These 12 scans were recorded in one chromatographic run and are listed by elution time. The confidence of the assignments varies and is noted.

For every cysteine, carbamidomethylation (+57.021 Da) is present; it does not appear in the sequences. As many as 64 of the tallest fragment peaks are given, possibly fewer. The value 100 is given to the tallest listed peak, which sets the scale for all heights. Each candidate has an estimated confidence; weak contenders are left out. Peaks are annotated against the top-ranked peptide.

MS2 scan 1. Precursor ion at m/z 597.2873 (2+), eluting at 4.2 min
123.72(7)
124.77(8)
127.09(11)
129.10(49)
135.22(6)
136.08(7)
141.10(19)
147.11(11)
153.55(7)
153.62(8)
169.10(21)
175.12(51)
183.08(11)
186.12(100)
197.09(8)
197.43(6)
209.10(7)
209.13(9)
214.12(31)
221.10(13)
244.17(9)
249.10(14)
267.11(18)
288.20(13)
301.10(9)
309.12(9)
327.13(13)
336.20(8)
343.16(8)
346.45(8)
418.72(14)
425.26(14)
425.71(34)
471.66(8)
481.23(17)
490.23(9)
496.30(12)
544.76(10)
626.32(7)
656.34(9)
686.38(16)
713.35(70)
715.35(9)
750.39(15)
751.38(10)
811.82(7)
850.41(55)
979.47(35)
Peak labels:
a(2)	186.12
y(6)	713.35
y(7)	850.41
y(1)	175.12
y(8)	979.47
y(7)²⁺	425.71
b(2)	214.12
internal EH	267.11
y(8)-H2O²⁺	481.23
internal EH-H2O	249.10
y(3)	425.26
y(2)	288.20
y(4)	496.30
y(5)	656.34
y(8)²⁺	490.23
b(2)-NH3	197.09
b(3)	343.16
Candidate sequences: {"NVEHGCAHIR isolated at M+1": "99%"}
Mods: only the fixed ones
Observed mass: 1192.560 Da (M+1 peak)

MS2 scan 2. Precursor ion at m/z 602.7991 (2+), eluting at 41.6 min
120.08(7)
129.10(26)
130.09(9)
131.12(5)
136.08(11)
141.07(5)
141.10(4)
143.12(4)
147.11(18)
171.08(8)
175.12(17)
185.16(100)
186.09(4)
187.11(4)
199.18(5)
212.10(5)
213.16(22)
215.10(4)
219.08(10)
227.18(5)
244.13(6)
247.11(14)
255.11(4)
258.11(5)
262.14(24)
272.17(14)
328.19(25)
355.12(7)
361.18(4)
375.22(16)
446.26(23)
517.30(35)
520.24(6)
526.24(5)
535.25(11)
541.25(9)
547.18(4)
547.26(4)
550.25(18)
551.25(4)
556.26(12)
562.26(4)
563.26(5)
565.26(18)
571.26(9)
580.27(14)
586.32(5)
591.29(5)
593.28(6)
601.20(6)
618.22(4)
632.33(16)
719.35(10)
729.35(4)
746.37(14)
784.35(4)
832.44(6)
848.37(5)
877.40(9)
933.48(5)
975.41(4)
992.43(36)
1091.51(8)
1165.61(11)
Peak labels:
a(2)	185.16
y(9)	992.43
y(5)	517.30
y(1)-H2O	129.10
b(3)	328.19
y(2)	262.14
y(4)	446.26
b(2)	213.16
y(1)	147.11
y(6)	632.33
y(3)	375.22
y(7)	746.37
y(1)-NH3	130.09
y(8)	877.40
y(10)	1091.51
y(2)-H2O	244.13
internal N(+0.98)AA	258.11
internal VD-CO	187.11
y(7)-NH3	729.35
y(9)-NH3	975.41
internal VD	215.10
Candidate sequences: {"IVDMNN(+0.98)AAIDK": "98%"}
Mods: deamidation on N6
Error: +2.6 ppm
Observed mass: 1203.584 Da

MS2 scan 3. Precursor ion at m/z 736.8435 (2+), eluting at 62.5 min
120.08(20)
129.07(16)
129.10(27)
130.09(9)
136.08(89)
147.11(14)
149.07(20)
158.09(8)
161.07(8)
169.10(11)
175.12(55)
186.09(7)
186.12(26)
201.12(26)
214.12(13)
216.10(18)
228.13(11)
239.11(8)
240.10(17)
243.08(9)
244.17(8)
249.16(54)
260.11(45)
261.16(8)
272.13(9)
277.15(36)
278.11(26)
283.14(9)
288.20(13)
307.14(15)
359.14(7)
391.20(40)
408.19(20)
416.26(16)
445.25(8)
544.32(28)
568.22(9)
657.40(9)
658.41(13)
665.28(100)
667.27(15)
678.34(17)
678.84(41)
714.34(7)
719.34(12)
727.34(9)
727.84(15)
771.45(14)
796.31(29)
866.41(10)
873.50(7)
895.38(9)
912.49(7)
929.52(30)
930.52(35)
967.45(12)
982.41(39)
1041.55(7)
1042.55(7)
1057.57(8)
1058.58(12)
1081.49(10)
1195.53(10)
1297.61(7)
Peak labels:
y(5)	665.28
imm. Y	136.08
a(2)	249.16
b(3)	391.20
y(8)	982.41
b(2)	277.15
y(1)-H2O	129.10
y(3)	408.19
parent-H2O²⁺ 13C	727.84
y(2)	307.14
y(1)	147.11
y(10)	1195.53
y(9)	1081.49
y(4)	568.22
parent-H2O²⁺	727.34
y(1)-NH3	130.09
internal PCT	359.14
Candidate sequences: {"IYNVAVM(+15.99)PCTCK isolated at M+1": "99%"}
Mods: oxidation on M7
Observed mass: 1471.672 Da (M+1 peak)

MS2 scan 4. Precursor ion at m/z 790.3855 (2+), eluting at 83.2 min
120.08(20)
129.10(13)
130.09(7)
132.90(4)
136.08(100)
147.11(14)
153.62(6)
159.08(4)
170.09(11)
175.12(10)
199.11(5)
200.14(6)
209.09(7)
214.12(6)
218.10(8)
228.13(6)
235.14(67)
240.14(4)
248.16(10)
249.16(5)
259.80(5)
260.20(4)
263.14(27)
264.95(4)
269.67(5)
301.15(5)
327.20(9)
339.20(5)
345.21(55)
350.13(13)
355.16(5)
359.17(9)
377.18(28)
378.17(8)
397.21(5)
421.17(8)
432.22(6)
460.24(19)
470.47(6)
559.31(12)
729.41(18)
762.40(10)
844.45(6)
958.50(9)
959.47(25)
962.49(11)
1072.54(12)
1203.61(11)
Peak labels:
imm. Y	136.08
a(2)	235.14
y(3)	345.21
b(3)	377.18
b(2)	263.14
y(9)	959.47
y(4)	460.24
y(7)	729.41
y(1)	147.11
y(1)-H2O	129.10
y(5)	559.31
y(10)	1072.54
y(11)	1203.61
y(2)	248.16
y(3)-H2O	327.20
b(3)-H2O	359.17
y(1)-NH3	130.09
internal VN	214.12
y(8)	844.45
internal PT	199.11
Candidate sequences: {"YVNMIDN(+0.98)GIVDPTK": "99%"}
Mods: deamidation on N7
Error: -2.2 ppm
Observed mass: 1578.756 Da

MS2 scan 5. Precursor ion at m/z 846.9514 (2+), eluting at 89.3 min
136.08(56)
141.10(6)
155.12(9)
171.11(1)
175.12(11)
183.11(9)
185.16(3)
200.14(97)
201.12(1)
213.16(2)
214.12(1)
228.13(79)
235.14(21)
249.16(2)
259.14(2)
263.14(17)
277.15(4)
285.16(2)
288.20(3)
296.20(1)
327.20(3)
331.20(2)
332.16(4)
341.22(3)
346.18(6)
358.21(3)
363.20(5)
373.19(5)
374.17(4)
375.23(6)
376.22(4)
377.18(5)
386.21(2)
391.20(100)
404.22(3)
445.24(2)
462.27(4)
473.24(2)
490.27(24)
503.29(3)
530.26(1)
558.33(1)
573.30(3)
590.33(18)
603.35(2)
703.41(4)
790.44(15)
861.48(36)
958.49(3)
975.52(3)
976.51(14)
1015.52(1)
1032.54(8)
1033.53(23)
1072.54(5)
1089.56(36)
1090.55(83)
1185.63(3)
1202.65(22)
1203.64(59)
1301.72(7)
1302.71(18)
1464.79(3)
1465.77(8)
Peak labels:
b(3)	391.20
a(2)	200.14
y(11)	1090.55
b(2)	228.13
y(12)	1203.64
imm. Y	136.08
y(8)	861.48
b(4)	490.27
y(10)	1033.53
internal YV-CO	235.14
y(5)	590.33
y(13)	1302.71
internal YV	263.14
y(7)	790.44
y(9)	976.51
y(1)	175.12
internal SI-H2O	183.11
y(14)	1465.77
y(3)	375.23
a(3)	363.20
b(3)-H2O	373.19
y(11)-H2O	1072.54
y(6)	703.41
internal IYV	376.22
b(3)-NH3	374.17
a(4)	462.27
internal IY	277.15
y(12)-H2O	1185.63
y(3)-NH3	358.21
y(4)	503.29
y(2)	288.20
y(9)-H2O	958.49
internal VI-CO	185.16
y(5)-NH3	573.30
internal VIGG	327.20
internal IY-CO	249.16
b(4)-NH3	473.24
internal VI	213.16
b(5)	603.35
y(10)-H2O	1015.52
internal IG	171.11
internal SI	201.12
Candidate sequences: {"NIYVIGGN(+0.98)ASISQSIR": "98%"}
Mods: deamidation on N8
Error: +2.4 ppm
Observed mass: 1691.888 Da

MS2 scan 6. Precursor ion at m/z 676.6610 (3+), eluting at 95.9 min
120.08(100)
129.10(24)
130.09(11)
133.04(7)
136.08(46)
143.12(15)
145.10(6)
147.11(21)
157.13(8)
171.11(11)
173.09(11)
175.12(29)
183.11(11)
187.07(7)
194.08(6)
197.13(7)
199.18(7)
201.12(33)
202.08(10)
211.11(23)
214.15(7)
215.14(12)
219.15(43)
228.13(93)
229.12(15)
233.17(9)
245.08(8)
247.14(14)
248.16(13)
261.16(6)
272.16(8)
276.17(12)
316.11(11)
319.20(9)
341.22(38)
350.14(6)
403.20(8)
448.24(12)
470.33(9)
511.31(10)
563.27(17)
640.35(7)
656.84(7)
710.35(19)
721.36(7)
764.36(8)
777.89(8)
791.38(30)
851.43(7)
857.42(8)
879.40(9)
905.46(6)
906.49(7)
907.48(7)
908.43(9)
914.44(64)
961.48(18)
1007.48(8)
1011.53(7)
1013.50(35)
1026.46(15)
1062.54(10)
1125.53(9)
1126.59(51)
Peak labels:
imm. F	120.08
a(2)	219.15
y(7)	791.38
y(1)-H2O	129.10
y(1)	147.11
y(9)	961.48
y(5)	563.27
b(2)	247.14
y(2)	248.16
y(4)	448.24
y(1)-NH3	130.09
internal DEA	316.11
y(10)	1062.54
y(3)	319.20
internal TGL	272.16
imm. C(cam)	133.04
Candidate sequences: {"VFTGLTADCTGLDIDEATK isolated at M+1": "99%"}
Mods: only the fixed ones
Observed mass: 2026.961 Da (M+1 peak)

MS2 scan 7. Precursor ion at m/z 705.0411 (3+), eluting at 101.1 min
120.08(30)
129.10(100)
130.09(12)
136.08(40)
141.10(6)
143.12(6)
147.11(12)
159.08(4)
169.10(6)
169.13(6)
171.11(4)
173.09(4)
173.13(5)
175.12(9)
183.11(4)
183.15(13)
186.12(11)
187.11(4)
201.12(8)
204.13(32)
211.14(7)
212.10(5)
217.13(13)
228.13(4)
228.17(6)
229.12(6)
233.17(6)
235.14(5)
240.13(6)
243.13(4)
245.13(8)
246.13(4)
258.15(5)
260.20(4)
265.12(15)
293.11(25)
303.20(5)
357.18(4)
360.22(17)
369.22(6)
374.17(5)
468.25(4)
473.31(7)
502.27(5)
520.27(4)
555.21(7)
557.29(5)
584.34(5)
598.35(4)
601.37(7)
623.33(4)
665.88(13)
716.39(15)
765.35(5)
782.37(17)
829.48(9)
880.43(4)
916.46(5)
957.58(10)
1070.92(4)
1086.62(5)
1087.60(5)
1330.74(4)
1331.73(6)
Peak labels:
y(1)-H2O	129.10
imm. Y	136.08
y(2)	204.13
imm. F	120.08
internal YE	293.11
b(6)	782.37
y(4)	360.22
internal YE-CO	265.12
y(7)	716.39
y(12)²⁺	665.88
internal PF-CO	217.13
y(1)-NH3	130.09
y(1)	147.11
y(2)-H2O	186.12
y(9)	957.58
y(8)	829.48
internal LD-CO	201.12
internal PF	245.13
internal YEFD	555.21
y(5)	473.31
b(2)-NH3	211.14
y(6)	601.37
internal IG-CO	143.12
internal EK-H2O	240.13
b(2)	228.17
internal LD	229.12
b(6)-NH3	765.35
y(6)-NH3	584.34
y(10)	1086.62
internal PFE	374.17
y(3)	303.20
internal EK	258.15
b(4)	520.27
y(12)	1330.74
internal LDQ	357.18
y(2)-NH3	187.11
internal IG	171.11
Candidate sequences: {"KVYEFDPFEKLDQIGVGK isolated at M+1": "99%"}
Mods: none
Observed mass: 2112.101 Da (M+1 peak)

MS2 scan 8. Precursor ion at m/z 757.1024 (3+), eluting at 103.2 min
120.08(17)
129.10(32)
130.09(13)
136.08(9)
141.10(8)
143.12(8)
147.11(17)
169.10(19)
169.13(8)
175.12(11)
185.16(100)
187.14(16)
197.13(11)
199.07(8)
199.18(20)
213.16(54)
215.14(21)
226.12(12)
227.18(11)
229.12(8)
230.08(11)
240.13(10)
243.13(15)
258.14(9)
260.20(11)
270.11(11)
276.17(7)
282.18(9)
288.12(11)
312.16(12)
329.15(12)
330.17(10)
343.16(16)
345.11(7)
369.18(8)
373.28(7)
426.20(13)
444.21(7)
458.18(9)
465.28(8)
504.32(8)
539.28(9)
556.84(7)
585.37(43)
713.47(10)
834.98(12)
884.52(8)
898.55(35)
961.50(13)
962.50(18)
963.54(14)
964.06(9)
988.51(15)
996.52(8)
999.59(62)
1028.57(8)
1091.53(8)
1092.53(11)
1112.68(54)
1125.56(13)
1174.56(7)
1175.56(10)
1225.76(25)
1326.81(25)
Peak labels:
a(2)	185.16
y(9)	999.59
y(10)	1112.68
b(2)	213.16
y(5)	585.37
y(8)	898.55
y(11)	1225.76
y(12)	1326.81
internal LT	215.14
internal II-CO	199.18
internal NDL	343.16
internal LT-CO	187.14
internal LE	243.13
internal VND	329.15
y(15)²⁺	834.98
internal LES-H2O	312.16
internal ESA	288.12
internal II	227.18
y(1)	175.12
internal PV	197.13
internal ESA-H2O	270.11
internal ND	230.08
y(6)	713.47
internal SAV-H2O	240.13
internal LES	330.17
internal SAV	258.14
internal PV-CO	169.13
y(16)²⁺	884.52
internal DL	229.12
y(10)²⁺	556.84
y(2)	276.17
internal NDLT	444.21
Candidate sequences: {"VLESAVNDLTIITGQKPVLTR isolated at M+2": "85%", "VLESAVN(+0.98)DLTIITGQKPVLTR isolated at M+1": "10%"}
Either deamidation, or the instrument picked a heavier isotope.
Mods: none
Observed mass: 2268.285 Da (M+2 peak)

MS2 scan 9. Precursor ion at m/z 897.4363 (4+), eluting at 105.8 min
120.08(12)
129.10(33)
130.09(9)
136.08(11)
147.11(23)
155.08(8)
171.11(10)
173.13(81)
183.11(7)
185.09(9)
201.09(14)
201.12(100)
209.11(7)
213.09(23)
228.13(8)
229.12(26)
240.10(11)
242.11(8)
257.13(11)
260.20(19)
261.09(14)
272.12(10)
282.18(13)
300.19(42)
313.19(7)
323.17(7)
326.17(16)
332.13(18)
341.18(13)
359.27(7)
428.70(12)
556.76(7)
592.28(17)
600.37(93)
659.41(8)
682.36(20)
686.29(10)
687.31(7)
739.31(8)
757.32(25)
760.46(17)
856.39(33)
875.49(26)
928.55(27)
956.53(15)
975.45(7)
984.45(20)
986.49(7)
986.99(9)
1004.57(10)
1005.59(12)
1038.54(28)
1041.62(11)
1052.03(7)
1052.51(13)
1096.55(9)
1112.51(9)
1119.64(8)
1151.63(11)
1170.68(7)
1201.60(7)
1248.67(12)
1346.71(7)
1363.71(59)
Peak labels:
y(6)	600.37
internal SVI	300.19
y(1)-H2O	129.10
b(9)	856.39
y(10)	928.55
b(8)	757.32
y(1)	147.11
b(10)	984.45
y(2)	260.20
b(12)²⁺	592.28
internal SVI-H2O	282.18
internal PGSV	341.18
imm. F	120.08
b(9)²⁺	428.70
y(11)	1041.62
internal AEA	272.12
b(7)	686.29
y(1)-NH3	130.09
y(19)²⁺ 13C	986.99
b(11)	1112.51
internal PGS	242.11
b(8)-H2O	739.31
y(3)	359.27
b(2)	209.11
y(12)	1170.68
b(11)²⁺	556.76
y(19)²⁺	986.49
y(23)²⁺	1201.60
y(20)²⁺	1052.03
Candidate sequences: {"HAFEGGSAVQQAEAVMADEDNEKEIGASIPGSVIK isolated at M+2": "80%", "HAFEGGSAVQQAEAVMADEDN(+0.98)EKEIGASIPGSVIK isolated at M+1": "5%"}
Either deamidation, or the instrument picked a heavier isotope.
Observed mass: 3585.716 Da (M+2 peak)

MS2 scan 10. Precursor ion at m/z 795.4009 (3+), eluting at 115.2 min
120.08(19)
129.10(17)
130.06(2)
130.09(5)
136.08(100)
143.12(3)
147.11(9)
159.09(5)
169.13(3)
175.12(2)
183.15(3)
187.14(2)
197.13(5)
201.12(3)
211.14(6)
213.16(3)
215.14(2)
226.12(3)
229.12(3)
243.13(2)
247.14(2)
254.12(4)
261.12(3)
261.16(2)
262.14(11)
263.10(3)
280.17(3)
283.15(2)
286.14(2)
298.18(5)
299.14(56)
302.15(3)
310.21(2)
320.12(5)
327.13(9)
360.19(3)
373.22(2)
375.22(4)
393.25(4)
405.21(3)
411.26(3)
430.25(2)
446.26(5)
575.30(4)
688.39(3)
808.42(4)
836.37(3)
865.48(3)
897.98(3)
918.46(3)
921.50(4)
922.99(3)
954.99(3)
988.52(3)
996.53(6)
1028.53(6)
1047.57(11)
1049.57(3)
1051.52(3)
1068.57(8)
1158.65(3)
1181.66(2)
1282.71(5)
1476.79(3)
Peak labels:
imm. Y	136.08
a(2)	299.14
imm. F	120.08
y(1)-H2O	129.10
y(2)	262.14
y(9)	1047.57
b(2)	327.13
y(1)	147.11
y(18)-CH4SO²⁺	996.53
y(18)²⁺	1028.53
y(4)	446.26
y(1)-NH3	130.09
internal FDG	320.12
y(3)	375.22
y(5)	575.30
internal VL	213.16
internal IM(+15.99)	261.12
internal PYV	360.19
y(17)-CH4SO²⁺	922.99
y(17)²⁺	954.99
internal GPF	302.15
internal ID	229.12
y(6)	688.39
y(10)-NH3	1158.65
internal ID-CO	201.12
internal FD	263.10
internal PFK	373.22
internal LE	243.13
internal DGI	286.14
internal LE-CO	215.14
Candidate sequences: {"YYFDGIM(+15.99)GPFKPYVLEAIDK isolated at M+2": "99%"}
Mods: oxidation on M7
Observed mass: 2383.181 Da (M+2 peak)

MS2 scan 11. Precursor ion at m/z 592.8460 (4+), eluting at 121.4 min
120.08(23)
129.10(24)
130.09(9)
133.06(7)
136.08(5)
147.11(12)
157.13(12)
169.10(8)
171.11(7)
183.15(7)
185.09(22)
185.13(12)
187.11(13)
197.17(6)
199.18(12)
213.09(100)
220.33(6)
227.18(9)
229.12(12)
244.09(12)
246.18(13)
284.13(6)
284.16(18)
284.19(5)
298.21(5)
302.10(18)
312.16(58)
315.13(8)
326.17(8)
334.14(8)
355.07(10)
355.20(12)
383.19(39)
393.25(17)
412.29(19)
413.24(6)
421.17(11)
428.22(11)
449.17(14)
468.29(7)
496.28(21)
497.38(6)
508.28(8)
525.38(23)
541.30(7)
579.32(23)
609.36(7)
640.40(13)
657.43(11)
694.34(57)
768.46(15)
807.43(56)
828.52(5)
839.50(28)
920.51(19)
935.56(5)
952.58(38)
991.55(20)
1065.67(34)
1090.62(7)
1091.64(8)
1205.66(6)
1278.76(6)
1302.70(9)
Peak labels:
internal PD	213.09
internal PDV	312.16
y(6)	694.34
y(7)	807.43
internal PDVA	383.19
b(9)	952.58
b(10)	1065.67
b(8)	839.50
y(1)-H2O	129.10
y(5)	579.32
b(5)	525.38
imm. F	120.08
internal PD-CO	185.09
y(9)²⁺	496.28
y(9)	991.55
b(4)	412.29
y(8)	920.51
internal DAD	302.10
y(3)	393.25
b(7)	768.46
internal DADF	449.17
y(2)	246.18
b(6)	640.40
y(1)	147.11
internal ID	229.12
internal LI-CO	199.18
internal AL-CO	157.13
internal AL	185.13
internal DQ	244.09
internal IDQA	428.22
y(1)-NH3	130.09
y(12)	1302.70
internal LI	227.18
y(4)	508.28
internal IPD	326.17
internal DQA	315.13
internal ADF	334.14
y(10)	1090.62
b(9)-NH3²⁺	468.29
internal VA	171.11
internal PDVAIL	609.36
a(5)	497.38
internal ALID	413.24
internal ALI	298.21
b(9)-NH3	935.56
Candidate sequences: {"KVALIDQALIPDVAILDADFVK isolated at M+1": "99%"}
Mods: none
Observed mass: 2367.355 Da (M+1 peak)

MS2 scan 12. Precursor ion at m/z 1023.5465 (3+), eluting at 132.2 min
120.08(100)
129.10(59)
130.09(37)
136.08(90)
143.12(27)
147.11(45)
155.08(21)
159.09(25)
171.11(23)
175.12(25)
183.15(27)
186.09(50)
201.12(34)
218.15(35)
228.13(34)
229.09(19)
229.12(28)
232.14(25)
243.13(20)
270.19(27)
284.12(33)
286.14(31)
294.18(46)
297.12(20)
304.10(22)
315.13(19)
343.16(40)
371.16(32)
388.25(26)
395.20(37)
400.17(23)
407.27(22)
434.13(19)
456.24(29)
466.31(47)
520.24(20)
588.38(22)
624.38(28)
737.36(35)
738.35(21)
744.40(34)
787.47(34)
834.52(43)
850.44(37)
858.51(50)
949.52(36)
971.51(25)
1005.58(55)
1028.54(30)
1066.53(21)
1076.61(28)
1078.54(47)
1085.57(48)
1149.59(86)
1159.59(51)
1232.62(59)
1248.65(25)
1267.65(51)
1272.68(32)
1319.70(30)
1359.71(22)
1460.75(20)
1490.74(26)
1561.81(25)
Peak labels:
imm. F	120.08
imm. Y	136.08
y(10)	1232.62
y(1)-H2O	129.10
b(12)	1267.65
y(9)	1085.57
b(4)	466.31
y(2)	294.18
y(1)	147.11
b(8)	834.52
internal DLGG	343.16
y(1)-NH3	130.09
y(6)	744.40
internal LGG	228.13
internal DLG	286.14
y(19)-H2O²⁺	1028.54
b(6)	624.38
b(2)	270.19
b(3)-H2O²⁺	175.12
y(8)	971.51
y(3)	407.27
y(12)	1460.75
internal CSAD	434.13
Candidate sequences: {"RLPVTGPICSADLGGLDIFNNISSYLFK isolated at M+1": "90%"}
Mods: only the fixed ones
Observed mass: 3067.618 Da (M+1 peak)

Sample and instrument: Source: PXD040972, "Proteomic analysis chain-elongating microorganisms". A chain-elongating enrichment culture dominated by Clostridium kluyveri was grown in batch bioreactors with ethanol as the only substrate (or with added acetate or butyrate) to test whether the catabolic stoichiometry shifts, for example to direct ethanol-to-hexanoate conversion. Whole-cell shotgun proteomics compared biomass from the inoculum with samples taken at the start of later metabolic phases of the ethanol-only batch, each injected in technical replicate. Sample conditions: organism: Clostridium kluyveri-dominated enrichment culture; material: cell pellet; medium: mineral medium. The peptides result from digestion with trypsin. The instrument was Q Exactive, and the fragmentation method was HCD.